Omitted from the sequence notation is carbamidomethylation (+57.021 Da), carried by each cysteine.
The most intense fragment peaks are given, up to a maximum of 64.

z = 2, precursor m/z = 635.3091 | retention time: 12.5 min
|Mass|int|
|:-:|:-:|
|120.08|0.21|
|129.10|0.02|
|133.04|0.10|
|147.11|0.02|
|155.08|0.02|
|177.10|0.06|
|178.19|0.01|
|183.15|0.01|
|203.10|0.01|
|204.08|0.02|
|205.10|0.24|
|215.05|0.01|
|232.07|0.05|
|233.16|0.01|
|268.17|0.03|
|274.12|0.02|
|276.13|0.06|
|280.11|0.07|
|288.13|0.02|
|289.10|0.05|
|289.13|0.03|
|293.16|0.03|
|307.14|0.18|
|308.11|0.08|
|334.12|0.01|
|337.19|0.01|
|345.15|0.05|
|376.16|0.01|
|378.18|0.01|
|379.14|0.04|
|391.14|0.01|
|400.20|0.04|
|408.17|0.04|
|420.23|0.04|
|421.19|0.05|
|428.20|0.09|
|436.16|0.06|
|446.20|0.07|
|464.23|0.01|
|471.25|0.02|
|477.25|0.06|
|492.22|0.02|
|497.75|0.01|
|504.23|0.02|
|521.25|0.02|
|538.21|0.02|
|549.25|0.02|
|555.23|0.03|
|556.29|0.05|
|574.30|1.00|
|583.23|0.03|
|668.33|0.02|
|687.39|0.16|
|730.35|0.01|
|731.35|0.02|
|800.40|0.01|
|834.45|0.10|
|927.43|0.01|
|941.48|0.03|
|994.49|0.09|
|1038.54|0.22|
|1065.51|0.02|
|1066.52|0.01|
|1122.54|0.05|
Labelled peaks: 120.08 F immonium; 129.10 y_1-H2O; 133.04 C(cam) immonium; 147.11 y_1; 155.08 internal-PG; 177.10 a_2; 204.08 internal-AC-CO; 205.10 b_2; 232.07 internal-AC; 268.17 internal-IPG; 274.12 internal-LC; 276.13 b_3; 280.11 internal-CF-CO; 289.10 internal-GAC; 289.13 y_2-H2O; 307.14 y_2; 308.11 internal-CF; 379.14 internal-ACF; 408.17 a_4; 420.23 y_3; 421.19 internal-CFI; 428.20 internal-PGLC; 436.16 b_4; 477.25 y_4; 497.75 y_8²⁺; 574.30 y_5; 583.23 b_5; 687.39 y_6; 834.45 y_7; 994.49 y_8; 1122.54 y_10
Possible peptides:
1) FGACFIPGLCK [firm]
Modifications: only the fixed ones
Monoisotopic mass: 1268.6046 Da
Precursor error: -0.7 ppm
Bond coverage: 10 of 10
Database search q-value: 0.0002
Measured neutral mass: 1268.604 Da
Residues the ladder does not order: none

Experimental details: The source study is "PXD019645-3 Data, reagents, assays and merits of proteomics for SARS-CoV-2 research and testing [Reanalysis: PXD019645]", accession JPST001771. Experimental condition: material: cells. Digested with trypsin. Instrument = Orbitrap Fusion Lumos.